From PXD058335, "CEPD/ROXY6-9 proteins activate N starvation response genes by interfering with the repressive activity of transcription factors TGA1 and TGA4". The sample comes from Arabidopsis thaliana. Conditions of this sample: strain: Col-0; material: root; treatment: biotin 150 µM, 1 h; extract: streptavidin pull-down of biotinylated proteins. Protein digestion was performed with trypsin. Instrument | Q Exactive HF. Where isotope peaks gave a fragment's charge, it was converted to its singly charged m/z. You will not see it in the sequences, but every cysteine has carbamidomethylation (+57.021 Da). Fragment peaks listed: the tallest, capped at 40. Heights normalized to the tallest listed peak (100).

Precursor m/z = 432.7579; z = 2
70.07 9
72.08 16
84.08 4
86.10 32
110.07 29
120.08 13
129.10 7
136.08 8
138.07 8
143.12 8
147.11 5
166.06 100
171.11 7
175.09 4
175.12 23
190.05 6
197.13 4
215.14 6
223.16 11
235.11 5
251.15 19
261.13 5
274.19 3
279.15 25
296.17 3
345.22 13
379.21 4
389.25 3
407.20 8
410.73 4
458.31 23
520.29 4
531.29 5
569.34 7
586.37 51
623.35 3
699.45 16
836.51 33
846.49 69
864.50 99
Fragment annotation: y1 +R at 175.12, y2 +V at 274.19, y3 +A at 345.22, y4 +L at 458.31, y5 +Q at 586.37, y6 +I at 699.45, b1 +(fo)-H at 166.06, b2 +I at 279.15, b3 +Q at 407.20, b4 +L at 520.29, y5-17 at 569.34, b2-18 at 261.13, a1 at 138.07, a2 at 251.15, a3 at 379.21, int(AV-28) at 143.12, int(AV) at 171.11, immonium V at 72.08, immonium L/I at 86.10, immonium H at 110.07
Proposed sequence: (fo)-HIQLAVR
Estimated confidence: tentative
Lower-ranked matches: (fo)-HLQLAVR (tentative)
Measured neutral mass: 863.501 Da